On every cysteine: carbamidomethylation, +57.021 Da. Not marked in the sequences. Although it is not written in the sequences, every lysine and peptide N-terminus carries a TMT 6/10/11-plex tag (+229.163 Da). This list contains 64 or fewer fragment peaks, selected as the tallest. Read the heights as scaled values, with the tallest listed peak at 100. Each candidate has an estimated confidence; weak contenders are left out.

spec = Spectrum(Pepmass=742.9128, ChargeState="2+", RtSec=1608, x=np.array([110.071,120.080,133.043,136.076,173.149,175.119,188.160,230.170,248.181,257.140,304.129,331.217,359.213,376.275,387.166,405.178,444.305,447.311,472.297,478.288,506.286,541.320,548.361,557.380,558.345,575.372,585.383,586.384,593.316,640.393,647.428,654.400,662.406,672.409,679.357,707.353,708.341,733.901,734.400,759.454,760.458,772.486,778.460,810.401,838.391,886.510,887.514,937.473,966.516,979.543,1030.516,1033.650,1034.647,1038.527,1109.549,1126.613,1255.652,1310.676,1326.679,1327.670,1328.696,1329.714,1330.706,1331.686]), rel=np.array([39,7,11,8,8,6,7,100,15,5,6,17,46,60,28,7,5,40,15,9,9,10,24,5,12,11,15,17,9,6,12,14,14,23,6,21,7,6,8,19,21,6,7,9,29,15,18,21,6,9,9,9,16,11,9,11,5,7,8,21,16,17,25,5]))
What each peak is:
376.28: y1
447.31: y2
548.36: y3
647.43: y4
778.46: y5
979.54: y7
1126.61: y8
359.21: b1
506.29: b2
593.32: b3
707.35: b4
838.39: b5
937.47: b6
1038.53: b7
1109.55: b8
760.46: y5-H2O
331.22: a1
478.29: a2
679.36: a4
810.40: a5
733.90: precursor-H2O 2+
734.40: precursor-NH3 2+
120.08: imm F
230.17: intact tag
Possible sequences:
* EFSNMVTAK | very high
Mods: only the fixed ones
Precursor mass error: +0.0 ppm
Intensity explained: 50%
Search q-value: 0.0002
Taxon: Homo sapiens
Precursor neutral mass: 1483.811 Da

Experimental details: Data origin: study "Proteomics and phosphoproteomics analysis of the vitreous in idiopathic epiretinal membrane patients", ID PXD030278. Sample: Homo sapiens. Sample details: material: vitreous humor. Digestion protease: trypsin. The mass spectrometer used was Orbitrap Exploris 480, with HCD as the fragmentation method.